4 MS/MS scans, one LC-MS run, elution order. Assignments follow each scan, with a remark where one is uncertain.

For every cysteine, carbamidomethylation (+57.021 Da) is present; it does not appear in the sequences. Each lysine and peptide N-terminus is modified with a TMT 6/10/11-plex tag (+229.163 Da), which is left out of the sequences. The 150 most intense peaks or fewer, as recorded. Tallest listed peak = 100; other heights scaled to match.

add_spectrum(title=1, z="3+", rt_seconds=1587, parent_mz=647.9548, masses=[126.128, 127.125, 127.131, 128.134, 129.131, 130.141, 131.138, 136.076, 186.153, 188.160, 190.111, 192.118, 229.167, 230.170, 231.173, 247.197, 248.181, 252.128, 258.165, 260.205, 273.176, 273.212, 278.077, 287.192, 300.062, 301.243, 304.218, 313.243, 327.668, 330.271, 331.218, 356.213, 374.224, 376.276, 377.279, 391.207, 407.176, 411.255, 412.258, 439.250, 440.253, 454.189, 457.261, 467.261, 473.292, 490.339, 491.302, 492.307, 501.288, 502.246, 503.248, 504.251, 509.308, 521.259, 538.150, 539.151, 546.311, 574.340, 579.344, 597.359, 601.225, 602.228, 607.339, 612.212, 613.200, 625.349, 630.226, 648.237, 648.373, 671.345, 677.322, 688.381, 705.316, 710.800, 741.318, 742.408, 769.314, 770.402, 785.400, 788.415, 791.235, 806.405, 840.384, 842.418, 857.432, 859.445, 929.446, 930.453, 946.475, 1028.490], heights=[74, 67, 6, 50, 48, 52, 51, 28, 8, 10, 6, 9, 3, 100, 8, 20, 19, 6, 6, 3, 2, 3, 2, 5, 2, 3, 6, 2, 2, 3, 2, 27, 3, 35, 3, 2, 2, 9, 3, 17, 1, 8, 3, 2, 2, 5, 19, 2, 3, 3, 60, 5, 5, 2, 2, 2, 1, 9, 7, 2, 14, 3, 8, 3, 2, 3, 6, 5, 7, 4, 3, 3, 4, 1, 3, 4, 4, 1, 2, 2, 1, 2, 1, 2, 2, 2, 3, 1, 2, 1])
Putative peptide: GS(+79.97)M(+15.99)PAYSGNNM(+15.99)DK
Chance of being right: 99%
Precursor mass error: +0.5 ppm
Annotation:
376.276  y1
491.302  y2
287.192  b1
454.189  b2
601.225  b3
769.314  b5
473.292  y2-H2O
574.340  y3-CH4SO
688.381  y4-CH4SO
859.445  y6-CH4SO
946.475  y7-CH4SO
356.213  b2-H3PO4
503.248  b3-H3PO4
705.316  b5-CH4SO
741.318  a5
136.076  imm. Y
230.170  tag ion
126.128  reporter ion
127.125  reporter ion
127.131  reporter ion
128.134  reporter ion
129.131  reporter ion
130.141  reporter ion
131.138  reporter ion
231.173  tag ion M+1
377.279  y1 M+1
492.307  y2 M+1
504.251  b3-H3PO4 M+1
602.228  b3 M+1

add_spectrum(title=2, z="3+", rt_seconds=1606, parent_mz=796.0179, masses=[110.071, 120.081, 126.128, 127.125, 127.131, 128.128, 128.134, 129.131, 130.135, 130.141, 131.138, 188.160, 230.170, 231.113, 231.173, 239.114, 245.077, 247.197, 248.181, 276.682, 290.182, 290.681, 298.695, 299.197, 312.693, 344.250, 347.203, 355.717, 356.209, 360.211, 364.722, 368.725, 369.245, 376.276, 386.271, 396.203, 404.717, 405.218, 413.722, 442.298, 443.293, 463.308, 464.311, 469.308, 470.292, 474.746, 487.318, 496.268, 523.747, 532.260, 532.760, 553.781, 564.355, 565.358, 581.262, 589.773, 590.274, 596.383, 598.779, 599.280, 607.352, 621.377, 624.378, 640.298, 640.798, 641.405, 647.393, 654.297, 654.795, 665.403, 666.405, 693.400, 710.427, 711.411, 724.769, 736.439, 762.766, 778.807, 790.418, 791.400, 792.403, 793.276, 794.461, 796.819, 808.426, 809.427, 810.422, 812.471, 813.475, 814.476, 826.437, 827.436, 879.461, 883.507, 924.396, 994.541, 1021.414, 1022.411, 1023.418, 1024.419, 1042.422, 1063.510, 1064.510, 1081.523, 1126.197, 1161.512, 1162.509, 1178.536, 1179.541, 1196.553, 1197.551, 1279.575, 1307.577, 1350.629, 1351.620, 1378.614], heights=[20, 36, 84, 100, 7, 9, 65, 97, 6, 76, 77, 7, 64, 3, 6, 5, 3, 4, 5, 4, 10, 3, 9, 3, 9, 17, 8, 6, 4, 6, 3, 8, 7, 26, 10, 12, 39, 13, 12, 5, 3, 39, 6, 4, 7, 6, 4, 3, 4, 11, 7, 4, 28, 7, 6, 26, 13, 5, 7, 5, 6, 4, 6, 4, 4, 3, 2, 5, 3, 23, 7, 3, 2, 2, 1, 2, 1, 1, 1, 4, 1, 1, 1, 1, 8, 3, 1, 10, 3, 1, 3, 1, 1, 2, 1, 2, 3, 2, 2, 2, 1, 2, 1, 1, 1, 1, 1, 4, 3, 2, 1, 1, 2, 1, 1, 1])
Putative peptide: RTHS(+79.97)DAS(+79.97)DDEAFTTSK
Chance of being right: 95%
Runners-up: RTHSDAS(+79.97)DDEAFT(+79.97)TSK - 5%
Positional isomers that this scan does not fully resolve.
Precursor mass error: +1.1 ppm
Annotation (first sequence):
376.276  y1
463.308  y2
564.355  y3
665.403  y4
812.471  y5
883.507  y6
386.271  b1
487.318  b2
624.378  b3
312.693  b3 2+
647.393  y4-H2O
994.541  y7-H2O
469.308  b2-H2O
470.292  b2-NH3
607.352  b3-NH3
693.400  b4-H3PO4
347.203  b4-H3PO4 2+
808.426  b5-H3PO4
404.717  b5-H3PO4 2+
879.461  b6-H3PO4
596.383  a3
239.114  internal TH
245.077  internal DE
110.071  imm. H
120.081  imm. F
230.170  tag ion
126.128  reporter ion
127.125  reporter ion
127.131  reporter ion
128.128  reporter ion
128.134  reporter ion
129.131  reporter ion
130.135  reporter ion
130.141  reporter ion
131.138  reporter ion
231.173  tag ion M+1
405.218  b5-H3PO4 2+ M+1
464.311  y2 M+1
565.358  y3 M+1
666.405  y4 M+1
809.427  b5-H3PO4 M+1
813.475  y5 M+1
814.476  y5 M+2

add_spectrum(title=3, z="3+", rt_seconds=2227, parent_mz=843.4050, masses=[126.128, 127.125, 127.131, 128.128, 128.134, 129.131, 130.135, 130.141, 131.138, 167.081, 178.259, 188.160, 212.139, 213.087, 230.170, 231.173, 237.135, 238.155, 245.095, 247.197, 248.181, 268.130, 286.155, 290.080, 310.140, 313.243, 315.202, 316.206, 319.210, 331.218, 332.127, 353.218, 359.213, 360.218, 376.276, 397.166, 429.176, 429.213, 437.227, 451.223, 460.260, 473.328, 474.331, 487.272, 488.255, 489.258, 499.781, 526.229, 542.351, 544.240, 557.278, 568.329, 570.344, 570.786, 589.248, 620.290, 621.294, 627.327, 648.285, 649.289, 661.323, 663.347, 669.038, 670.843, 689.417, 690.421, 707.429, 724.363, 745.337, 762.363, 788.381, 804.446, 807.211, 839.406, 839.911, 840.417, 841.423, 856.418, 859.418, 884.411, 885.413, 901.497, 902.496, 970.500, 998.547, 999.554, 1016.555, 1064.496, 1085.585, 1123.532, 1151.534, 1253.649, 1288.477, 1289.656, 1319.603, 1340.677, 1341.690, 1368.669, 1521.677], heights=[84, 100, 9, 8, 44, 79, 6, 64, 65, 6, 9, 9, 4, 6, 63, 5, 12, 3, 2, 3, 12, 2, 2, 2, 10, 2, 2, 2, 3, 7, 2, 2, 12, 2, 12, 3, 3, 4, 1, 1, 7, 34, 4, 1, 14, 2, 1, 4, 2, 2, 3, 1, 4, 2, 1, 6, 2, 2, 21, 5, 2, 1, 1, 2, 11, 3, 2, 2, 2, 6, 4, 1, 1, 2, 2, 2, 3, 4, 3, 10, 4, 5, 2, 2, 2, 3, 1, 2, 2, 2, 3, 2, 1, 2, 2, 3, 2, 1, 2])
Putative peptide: EECPRPM(+15.99)SISPPDFS(+79.97)PK
Chance of being right: 65%
Runners-up: EECPRPM(+15.99)SIS(+79.97)PPDFSPK - 30%
Positional isomers that this scan does not fully resolve.
Annotation (first sequence):
376.276  y1
473.328  y2
359.213  b1
488.255  b2
648.285  b3
745.337  b4
451.223  b5 2+
542.351  y3-H3PO4
689.417  y4-H3PO4
804.446  y5-H3PO4
901.497  y6-H3PO4
998.547  y7-H3PO4
499.781  y7-H3PO4 2+
1085.585  y8-H3PO4
884.411  b5-NH3
1368.669  b10-CH4SO
331.218  a1
460.260  a2
620.290  a3
310.140  internal PPD
332.127  internal PM(+15.99)S
230.170  tag ion
126.128  reporter ion
127.125  reporter ion
127.131  reporter ion
128.128  reporter ion
128.134  reporter ion
129.131  reporter ion
130.135  reporter ion
130.141  reporter ion
131.138  reporter ion
231.173  tag ion M+1
360.218  b1 M+1
474.331  y2 M+1
489.258  b2 M+1
621.294  a3 M+1
649.289  b3 M+1
690.421  y4-H3PO4 M+1
885.413  b5-NH3 M+1
902.496  y6-H3PO4 M+1

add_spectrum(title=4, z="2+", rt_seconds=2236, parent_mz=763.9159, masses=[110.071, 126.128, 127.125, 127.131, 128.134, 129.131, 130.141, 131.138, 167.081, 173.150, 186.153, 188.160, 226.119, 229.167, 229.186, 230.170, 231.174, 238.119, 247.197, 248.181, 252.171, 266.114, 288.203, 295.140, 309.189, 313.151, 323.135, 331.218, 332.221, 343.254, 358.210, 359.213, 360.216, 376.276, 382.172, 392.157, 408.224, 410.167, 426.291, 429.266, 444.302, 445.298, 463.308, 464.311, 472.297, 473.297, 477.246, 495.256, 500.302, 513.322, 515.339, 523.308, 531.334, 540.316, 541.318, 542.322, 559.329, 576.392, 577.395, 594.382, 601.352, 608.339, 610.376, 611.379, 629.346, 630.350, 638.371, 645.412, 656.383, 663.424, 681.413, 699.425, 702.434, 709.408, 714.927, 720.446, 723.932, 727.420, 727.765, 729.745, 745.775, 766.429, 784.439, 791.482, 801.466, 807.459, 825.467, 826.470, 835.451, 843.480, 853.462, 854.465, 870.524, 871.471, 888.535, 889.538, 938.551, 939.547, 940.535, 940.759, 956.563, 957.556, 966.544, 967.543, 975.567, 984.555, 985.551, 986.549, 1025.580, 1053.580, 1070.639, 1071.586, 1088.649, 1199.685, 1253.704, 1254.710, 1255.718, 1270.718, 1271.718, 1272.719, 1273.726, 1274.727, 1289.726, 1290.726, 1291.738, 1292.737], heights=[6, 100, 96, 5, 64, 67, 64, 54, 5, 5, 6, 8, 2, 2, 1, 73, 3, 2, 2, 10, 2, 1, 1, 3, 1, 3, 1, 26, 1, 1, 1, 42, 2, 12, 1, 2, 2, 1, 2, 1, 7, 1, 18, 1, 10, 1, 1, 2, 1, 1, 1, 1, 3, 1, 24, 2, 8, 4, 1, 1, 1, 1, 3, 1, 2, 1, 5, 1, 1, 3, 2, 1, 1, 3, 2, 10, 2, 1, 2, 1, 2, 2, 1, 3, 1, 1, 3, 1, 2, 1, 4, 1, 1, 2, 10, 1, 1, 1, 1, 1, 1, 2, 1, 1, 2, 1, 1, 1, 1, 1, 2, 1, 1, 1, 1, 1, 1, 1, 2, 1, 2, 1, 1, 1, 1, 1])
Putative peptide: ELS(+79.97)PAGSISK
Chance of being right: 99%
Precursor mass error: +0.9 ppm
Annotation:
376.276  y1
463.308  y2
576.392  y3
663.424  y4
720.446  y5
791.482  y6
888.535  y7
359.213  b1
472.297  b2
445.298  y2-H2O
645.412  y4-H2O
702.434  y5-H2O
870.524  y7-H2O
957.556  y8-H3PO4
1070.639  y9-H3PO4
541.318  b3-H3PO4
638.371  b4-H3PO4
709.408  b5-H3PO4
766.429  b6-H3PO4
853.462  b7-H3PO4
966.544  b8-H3PO4
1053.580  b9-H3PO4
331.218  a1
444.302  a2
714.927  precursor-H3PO4 2+
226.119  internal PAG
313.151  internal PAGS
230.170  tag ion
126.128  reporter ion
127.125  reporter ion
127.131  reporter ion
128.134  reporter ion
129.131  reporter ion
130.141  reporter ion
131.138  reporter ion
231.174  tag ion M+1
332.221  a1 M+1
360.216  b1 M+1
464.311  y2 M+1
473.297  b2 M+1
542.322  b3-H3PO4 M+1
577.395  y3 M+1
854.465  b7-H3PO4 M+1
889.538  y7 M+1
967.543  b8-H3PO4 M+1

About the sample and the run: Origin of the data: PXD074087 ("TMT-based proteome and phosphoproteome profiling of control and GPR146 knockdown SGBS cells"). The sample originates from Homo sapiens. The study asks how the orphan receptor GPR146 shapes protein abundance and phosphorylation signalling in human SGBS preadipocytes. Control and GPR146 knockdown cells (three replicates each) were multiplexed with TMT6plex and analysed as total proteome input and as TiO2-enriched phosphopeptides, each fractionated by high-pH reversed phase. Recorded for this sample: strain: SGBS; material: preadipocyte cells; extract: TiO2-enriched phosphopeptides; multiplexed conditions: control and GPR146 knockdown, 3 replicates each. The proteins had been digested by trypsin. Note that the data were acquired on Orbitrap Fusion Lumos with HCD fragmentation.